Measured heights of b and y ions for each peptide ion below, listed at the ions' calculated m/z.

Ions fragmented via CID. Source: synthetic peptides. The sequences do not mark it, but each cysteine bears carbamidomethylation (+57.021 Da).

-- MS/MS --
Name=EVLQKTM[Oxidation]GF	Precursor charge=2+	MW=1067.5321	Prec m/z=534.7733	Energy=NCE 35
 mass/charge       Height          ion
     166.086            7           y1
     223.108           21           y2
     229.118           13           b2
     300.147            1        y5 2+
     342.202            7           b3
     350.205            1        b6 2+
     364.176           14        y6 2+
     370.143           13           y3
     420.718           88        y7 2+
     452.234           33        b8 2+
     470.252           12        y8 2+
     470.261           12           b4
     471.191           20           y4
     598.356            2           b5
     599.286          100           y5
     699.404            2           b6
     727.344           51           y6
     840.428           35           y7
     846.439            7           b7
     903.460            2           b8
     939.497            1           y8

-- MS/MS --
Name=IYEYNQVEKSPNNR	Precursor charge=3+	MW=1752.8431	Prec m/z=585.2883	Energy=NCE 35
 mass/charge       Height          ion
     202.106            1        y3 2+
     250.632            1        y4 2+
     277.155            9           b2
     289.162            1           y2
     294.148            1        y5 2+
     358.196            1        y6 2+
     403.205            1           y3
     406.197            3           b3
     422.717            1        y7 2+
     472.251            1        y8 2+
     500.258            5           y4
     536.281            1        y9 2+
     569.261            1           b4
     587.290            1           y5
     593.302            2       y10 2+
     627.804            2       b10 2+
     674.834           20       y11 2+
     676.330            3       b11 2+
     683.304            1           b5
     715.385            1           y6
     733.352            1       b12 2+
     739.355          100       y12 2+
     790.373            1       b13 2+
     811.362            1           b6
     820.887           26       y13 2+
     844.427            1           y7
     910.430            1           b7
     943.496            1           y8
    1039.473            1           b8
    1071.554            1           y9
    1167.568            1           b9
    1254.600            1          b10

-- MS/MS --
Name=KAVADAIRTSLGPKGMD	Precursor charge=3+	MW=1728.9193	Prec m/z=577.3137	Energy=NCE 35
 mass/charge       Height          ion
     200.139            1           b2
     243.140            1        b5 2+
     265.085            1           y2
     274.131            1        y5 2+
     299.208            1           b3
     322.107            1           y3
     335.200            1        b7 2+
     359.184            1        y7 2+
     370.245            2           b4
     413.251            2        b8 2+
     450.202            2           y4
     453.223            1        y9 2+
     463.775            1        b9 2+
     485.272            5           b5
     531.274            4       y10 2+
     547.254            4           y5
     556.309            7           b6
     563.833            6       b11 2+
     587.816            2       y11 2+
     592.343            5       b12 2+
     604.276            5           y6
     623.335           24       y12 2+
     640.870            2       b13 2+
     669.393            3           b7
     680.848           11       y13 2+
     704.917            9       b14 2+
     716.367           44       y14 2+
     717.360           10           y7
     733.428            5       b15 2+
     765.901           55       y15 2+
     798.948           20       b16 2+
     801.419          100       y16 2+
     804.392            2           y8
     825.494            1           b8
     905.440            2           y9
     926.542            1           b9
    1013.574            1          b10
    1061.541            1          y10
    1126.658            1          b11
    1174.625            1          y11
    1183.679            1          b12
    1245.662            1          y12
    1280.732            1          b13
    1360.689            1          y13
    1431.726            1          y14

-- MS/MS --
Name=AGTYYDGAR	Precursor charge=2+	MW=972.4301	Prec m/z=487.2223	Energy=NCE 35
 mass/charge       Height          ion
     175.119            4           y1
     209.606            1        y4 2+
     230.114           16           b3
     246.156            1           y2
     291.138            1        y5 2+
     303.178           16           y3
     372.669            3        y6 2+
     393.177           16           b4
     418.204           30           y4
     423.193           67        y7 2+
     451.704            5        y8 2+
     556.240           12           b5
     581.268          100           y5
     671.267            9           b6
     728.289            1           b7
     744.331           47           y6
     799.326            4           b8
     845.379            8           y7
     902.400            2           y8

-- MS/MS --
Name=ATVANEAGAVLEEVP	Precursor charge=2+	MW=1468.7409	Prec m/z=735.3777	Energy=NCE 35
 mass/charge       Height          ion
     215.139            1           y2
     272.160            1           b3
     343.198            7           b4
     344.182            2           y3
     457.241            5           b5
     473.224            3           y4
     586.283           21           b6
     586.308           21           y5
     657.320           12           b7
     685.377           16           y6
     714.342            9           b8
     756.414            3           y7
     785.379           13           b9
     813.435            8           y8
     884.447           37          b10
     884.472           37           y9
     997.531           15          b11
    1013.515            5          y10
    1126.574            9          b12
    1127.558            6          y11
    1198.595            2          y12
    1255.616           50          b13
    1297.663            1          y13
    1354.685          100          b14